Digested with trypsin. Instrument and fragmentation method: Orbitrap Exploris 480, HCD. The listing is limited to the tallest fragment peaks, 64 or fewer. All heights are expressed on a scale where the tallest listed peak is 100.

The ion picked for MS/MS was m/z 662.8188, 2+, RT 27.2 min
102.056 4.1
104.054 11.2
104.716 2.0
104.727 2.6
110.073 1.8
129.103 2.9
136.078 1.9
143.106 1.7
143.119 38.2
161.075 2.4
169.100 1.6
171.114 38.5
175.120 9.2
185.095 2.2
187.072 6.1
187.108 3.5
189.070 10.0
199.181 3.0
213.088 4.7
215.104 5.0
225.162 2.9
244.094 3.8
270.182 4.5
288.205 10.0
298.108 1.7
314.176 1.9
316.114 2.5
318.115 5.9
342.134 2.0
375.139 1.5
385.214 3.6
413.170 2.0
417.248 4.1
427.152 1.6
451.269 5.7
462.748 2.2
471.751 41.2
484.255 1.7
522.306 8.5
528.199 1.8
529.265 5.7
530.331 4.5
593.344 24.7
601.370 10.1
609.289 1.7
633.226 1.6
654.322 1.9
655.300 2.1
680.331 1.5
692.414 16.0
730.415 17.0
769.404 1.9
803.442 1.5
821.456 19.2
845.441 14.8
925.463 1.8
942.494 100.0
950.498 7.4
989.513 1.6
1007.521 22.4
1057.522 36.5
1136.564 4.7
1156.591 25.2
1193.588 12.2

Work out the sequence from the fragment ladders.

From precursor m/z 662.8188 and charge 2+, the neutral mass comes to 1323.623 Da.

y ions, from the C-terminus, starting at water plus a proton (19.018):
y1 175.120: +156.102 = R
y2 288.205: +113.085 = L/I
y3 451.269: +163.064 = Y
y4 522.306: +71.037 = A
y5 593.344: +71.038 = A
y6 692.414: +99.070 = V
y7 821.456: +129.042 = E
y8 950.498: +129.042 = E
y9 1007.521: +57.023 = G
y10 1136.564: +129.043 = E
y11 1193.588: +57.024 = G
Last y -> MH+ (whole peptide): 131.04 = M

b ions: N-terminus first, starting mass one proton (1.007):
b2 189.070: +188.063 = a gap that may be G + M, or S + T (this step gives no order)
b3 318.115: +129.045 = E
b4 375.139: +57.024 = G
b6 633.226: +258.087 = perhaps E + E

The peptide comes out as MGEGEEVAAYLR, calculated mass 1323.613 Da. The mass differences alone cannot distinguish L from I.

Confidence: 0.99
Fragment ions:
102.056	E immonium
104.054	M immonium
136.078	Y immonium
161.075	a2
175.120	y1
189.070	b2
244.094	GEG internal
288.205	y2
298.108	EGE-H2O internal
316.114	EGE internal
318.115	b3
375.139	b4
451.269	y3
522.306	y4
593.344	y5
633.226	b6
692.414	y6
803.442	y7-H2O
821.456	y7
950.498	y8
989.513	y9-H2O
1007.521	y9
1136.564	y10
1193.588	y11